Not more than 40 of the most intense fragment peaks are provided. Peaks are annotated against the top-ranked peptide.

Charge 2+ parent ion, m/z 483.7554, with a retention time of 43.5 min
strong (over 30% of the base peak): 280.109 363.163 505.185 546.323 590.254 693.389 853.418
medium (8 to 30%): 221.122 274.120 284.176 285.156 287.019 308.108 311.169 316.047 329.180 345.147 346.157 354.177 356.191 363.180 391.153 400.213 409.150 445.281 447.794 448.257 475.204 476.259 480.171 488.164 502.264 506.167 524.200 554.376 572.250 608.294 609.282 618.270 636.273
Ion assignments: 445.281 is y4, 546.323 is y5 +T, 693.389 is y6 +F, 853.418 is y7 +C(cam), 274.120 is b2 +LC(cam), 636.273 is b5 +FTN, 618.270 is b5-H2O, 311.169 is int(TNL-H2O), 329.180 is int(TNL), 363.163 is int(FTN), 409.150 is int(C(cam)FT)
ID: LC(cam)FTNLAK
Reliability: 99%
Modifications: carbamidomethylation on C2
Molecular formula: C43H71N11O12S
Monoisotopic mass: 965.5004 Da
Share of listed intensity explained: 41%
Bonds covered: 5 of 7

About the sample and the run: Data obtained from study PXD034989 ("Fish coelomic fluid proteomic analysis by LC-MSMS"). For digestion, trypsin was used. Acquired on timsTOF Pro.